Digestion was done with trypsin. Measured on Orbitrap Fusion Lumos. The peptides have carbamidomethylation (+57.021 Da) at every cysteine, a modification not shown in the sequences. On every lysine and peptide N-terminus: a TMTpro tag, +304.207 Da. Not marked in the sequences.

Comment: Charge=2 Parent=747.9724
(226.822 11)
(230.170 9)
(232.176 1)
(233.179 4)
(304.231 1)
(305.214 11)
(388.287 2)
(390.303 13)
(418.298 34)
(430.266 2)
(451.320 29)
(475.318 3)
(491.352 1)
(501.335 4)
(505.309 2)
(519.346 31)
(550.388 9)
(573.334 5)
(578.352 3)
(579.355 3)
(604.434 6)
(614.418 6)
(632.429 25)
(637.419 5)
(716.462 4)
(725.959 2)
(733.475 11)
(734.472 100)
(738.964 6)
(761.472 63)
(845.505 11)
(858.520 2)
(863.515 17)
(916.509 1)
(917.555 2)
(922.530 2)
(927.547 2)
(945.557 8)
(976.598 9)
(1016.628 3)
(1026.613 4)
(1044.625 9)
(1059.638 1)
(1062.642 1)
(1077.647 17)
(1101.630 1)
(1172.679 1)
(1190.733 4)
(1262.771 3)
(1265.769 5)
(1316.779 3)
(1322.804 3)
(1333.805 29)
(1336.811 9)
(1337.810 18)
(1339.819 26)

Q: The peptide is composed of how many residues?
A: Its length is 8 residues.

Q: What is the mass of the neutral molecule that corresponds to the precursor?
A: A neutral mass of 1493.930 Da follows from (m/z − 1.00728) × 2.

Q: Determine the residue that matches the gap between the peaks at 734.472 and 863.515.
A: They sit 129.043 apart, and that matches glutamate (E) (residue mass 129.043).

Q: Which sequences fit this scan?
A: LTIEPSVK
ID confidence: very strong

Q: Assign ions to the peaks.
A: 734.472 y4; 761.472 b4; 418.298 b1; 519.346 b2; 451.320 y1; 632.429 b3; 863.515 y5; 1077.647 y7; 390.303 a1; 845.505 y5-H2O; 305.214 cleaved tag; 733.475 a4; 550.388 y2; 976.598 y6; 1044.625 b7; 945.557 b6; 614.418 b3-H2O; 604.434 a3; 738.964 p-H2O++; 637.419 y3; 501.335 b2-H2O; 1026.613 b7-H2O; 716.462 y4-H2O; 1016.628 a7; 927.547 b6-H2O; 858.520 b5; 917.555 a6; 1059.638 y7-H2O; 491.352 a2

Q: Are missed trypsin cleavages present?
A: Zero missed sites.